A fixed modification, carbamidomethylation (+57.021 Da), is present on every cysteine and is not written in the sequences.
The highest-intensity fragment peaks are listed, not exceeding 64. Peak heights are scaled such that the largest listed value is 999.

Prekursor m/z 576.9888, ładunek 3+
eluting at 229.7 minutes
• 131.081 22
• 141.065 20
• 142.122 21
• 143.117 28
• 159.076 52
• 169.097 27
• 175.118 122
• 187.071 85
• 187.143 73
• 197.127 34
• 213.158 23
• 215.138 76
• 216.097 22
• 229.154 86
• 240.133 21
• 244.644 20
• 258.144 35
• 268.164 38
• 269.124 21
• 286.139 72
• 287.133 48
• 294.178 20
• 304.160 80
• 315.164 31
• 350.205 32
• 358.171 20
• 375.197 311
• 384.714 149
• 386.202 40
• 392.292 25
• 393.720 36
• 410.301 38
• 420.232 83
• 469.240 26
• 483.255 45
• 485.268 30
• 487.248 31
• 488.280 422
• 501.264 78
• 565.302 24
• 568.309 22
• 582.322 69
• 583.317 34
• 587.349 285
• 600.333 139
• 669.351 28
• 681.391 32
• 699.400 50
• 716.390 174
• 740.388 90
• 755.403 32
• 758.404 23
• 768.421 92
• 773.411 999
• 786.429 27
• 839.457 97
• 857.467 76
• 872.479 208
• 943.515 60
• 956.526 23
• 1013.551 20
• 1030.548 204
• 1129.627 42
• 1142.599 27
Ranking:
1. LTASQVVSAVGEVLAER | 99%
PTMs: none
Chemical formula: C74H129N21O26
Neutral mass: 1727.945 Da
Ions assigned:
  131.081 AS-28 internal
  141.065 AS-18 internal
  159.076 AS internal
  175.118 y1
  187.071 GE internal
  187.143 a2
  197.127 b2-18
  213.158 VL internal
  215.138 b2
  216.097 SQ internal
  240.133 VSA-18 internal
  244.644 y4(2+)
  258.144 VSA internal
  268.164 b3-18
  286.139 VGE internal
  287.133 y2-17
  294.178 y5(2+)
  304.160 y2
  315.164 SQV internal
  358.171 y3-17
  375.197 y3
  386.202 ASQV internal
  483.255 b5-18
  488.280 y4
  501.264 b5
  582.322 b6-18
  587.349 y5
  600.333 b6
  681.391 b7-18
  699.400 b7
  716.390 y6
  755.403 y7-18
  768.421 b8-18
  773.411 y7
  786.429 b8
  839.457 b9-18
  857.467 b9
  872.479 y8
  943.515 y9
  1013.551 b11
  1030.548 y10
  1142.599 b12

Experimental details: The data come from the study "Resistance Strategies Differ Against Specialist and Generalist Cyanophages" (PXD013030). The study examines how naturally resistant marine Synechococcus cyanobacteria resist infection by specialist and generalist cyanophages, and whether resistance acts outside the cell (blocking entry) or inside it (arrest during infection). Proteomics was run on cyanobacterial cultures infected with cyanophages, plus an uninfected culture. Experimental condition: organism: Synechococcus; treatment: cyanophage infection. The peptides come from proteins digested with trypsin. For these measurements the instrument was Q Exactive and fragmentation was done by HCD.